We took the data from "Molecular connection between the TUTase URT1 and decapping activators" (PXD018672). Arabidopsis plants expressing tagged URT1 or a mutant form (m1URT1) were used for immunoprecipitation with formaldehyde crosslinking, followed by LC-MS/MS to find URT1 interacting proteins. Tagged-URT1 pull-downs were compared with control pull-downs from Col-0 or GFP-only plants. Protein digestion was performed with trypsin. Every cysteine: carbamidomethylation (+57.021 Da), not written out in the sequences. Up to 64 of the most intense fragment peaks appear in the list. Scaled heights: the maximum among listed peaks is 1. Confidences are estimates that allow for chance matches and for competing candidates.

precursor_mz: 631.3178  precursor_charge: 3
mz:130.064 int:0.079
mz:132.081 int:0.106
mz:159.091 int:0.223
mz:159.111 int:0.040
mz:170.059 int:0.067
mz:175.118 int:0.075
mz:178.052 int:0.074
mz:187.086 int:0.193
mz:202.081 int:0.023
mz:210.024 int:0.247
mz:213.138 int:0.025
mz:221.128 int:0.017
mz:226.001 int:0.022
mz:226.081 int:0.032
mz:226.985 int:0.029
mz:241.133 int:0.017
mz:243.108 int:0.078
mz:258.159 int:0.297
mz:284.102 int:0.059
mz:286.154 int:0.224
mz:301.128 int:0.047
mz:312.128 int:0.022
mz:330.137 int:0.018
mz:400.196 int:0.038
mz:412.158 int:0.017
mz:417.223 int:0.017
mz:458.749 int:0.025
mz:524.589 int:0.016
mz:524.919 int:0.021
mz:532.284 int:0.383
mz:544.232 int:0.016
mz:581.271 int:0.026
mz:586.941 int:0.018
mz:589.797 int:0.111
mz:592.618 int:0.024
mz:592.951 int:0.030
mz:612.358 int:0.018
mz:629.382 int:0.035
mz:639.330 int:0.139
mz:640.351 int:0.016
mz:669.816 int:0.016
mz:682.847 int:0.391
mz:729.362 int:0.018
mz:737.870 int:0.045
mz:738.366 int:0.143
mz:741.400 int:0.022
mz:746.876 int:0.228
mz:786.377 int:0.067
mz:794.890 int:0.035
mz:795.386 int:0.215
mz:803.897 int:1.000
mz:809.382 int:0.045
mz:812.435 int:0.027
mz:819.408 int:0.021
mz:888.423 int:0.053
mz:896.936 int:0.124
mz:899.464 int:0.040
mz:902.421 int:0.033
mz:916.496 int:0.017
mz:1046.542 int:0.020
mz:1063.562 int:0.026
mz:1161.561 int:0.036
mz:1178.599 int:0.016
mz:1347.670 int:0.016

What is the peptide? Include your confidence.
VWNQSVDFSAEANRLR (0.99)

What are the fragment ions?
[(159.091, "immonium W"), (175.118, "y1"), (243.108, "internal-NQ"), (258.159, "a2"), (286.154, "b2"), (301.128, "internal-WN"), (312.128, "internal-NQS-H2O"), (330.137, "internal-NQS"), (400.196, "b3"), (458.749, "y8^2+"), (532.284, "y9^2+"), (589.797, "y10^2+"), (612.358, "y5-NH3"), (629.382, "y5"), (639.330, "y11^2+"), (682.847, "y12^2+"), (737.870, "y13-H2O^2+"), (738.366, "y13-NH3^2+"), (741.400, "y6-NH3"), (746.876, "y13^2+"), (794.890, "y14-H2O^2+"), (795.386, "y14-NH3^2+"), (803.897, "y14^2+"), (812.435, "y7-NH3"), (888.423, "y15-NH3^2+"), (896.936, "y15^2+"), (899.464, "y8-NH3"), (916.496, "y8"), (1046.542, "y9-NH3"), (1063.562, "y9"), (1161.561, "y10-NH3"), (1347.670, "y12-NH3")]

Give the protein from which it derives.
UTP:RNA uridylyltransferase 1 (URT1, O64642), residues 279 to 294 (not unique: other genes encoding it, 3).

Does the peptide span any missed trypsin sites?
n = 1; after R14.

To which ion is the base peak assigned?
Ion: y14^2+. m/z: 803.897. Corresponds to the last 14 residues (NQSVDFSAEANRLR), charge 2+.